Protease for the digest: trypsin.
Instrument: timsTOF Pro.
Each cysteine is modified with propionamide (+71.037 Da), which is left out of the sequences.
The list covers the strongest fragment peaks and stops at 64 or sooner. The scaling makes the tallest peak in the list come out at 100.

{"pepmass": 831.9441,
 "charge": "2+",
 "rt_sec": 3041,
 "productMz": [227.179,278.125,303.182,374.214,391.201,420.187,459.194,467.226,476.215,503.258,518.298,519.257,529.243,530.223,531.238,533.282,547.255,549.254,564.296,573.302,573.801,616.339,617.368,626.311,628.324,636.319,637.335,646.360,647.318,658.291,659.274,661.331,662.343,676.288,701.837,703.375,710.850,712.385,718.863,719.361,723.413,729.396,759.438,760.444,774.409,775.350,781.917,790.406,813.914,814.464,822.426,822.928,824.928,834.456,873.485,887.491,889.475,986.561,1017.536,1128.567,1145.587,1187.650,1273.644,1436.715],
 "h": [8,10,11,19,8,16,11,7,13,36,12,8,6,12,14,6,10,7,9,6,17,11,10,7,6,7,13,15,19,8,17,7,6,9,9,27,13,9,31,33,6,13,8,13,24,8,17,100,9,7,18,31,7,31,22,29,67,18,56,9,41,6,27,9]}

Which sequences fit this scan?
LIYQQQVSSLEAQR
Est. probability: 0.99

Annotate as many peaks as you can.
b2 227.179 | y2 303.182 | y3 374.214 | int YQQ 420.187 | y4 503.258 | b4 518.298 | y10-H2O²⁺ 564.296 | y10²⁺ 573.302 | y5 616.339 | y11-H2O²⁺ 628.324 | y11²⁺ 637.335 | b5 646.360 | y6 703.375 | y12²⁺ 718.863 | y12²⁺ iso1 719.361 | b6 774.409 | y7 790.406 | parent-H2O²⁺ 822.928 | b7 873.485 | y8 889.475 | y9 1017.536 | y10-NH3 1128.567 | y10 1145.587 | y11 1273.644 | y12 1436.715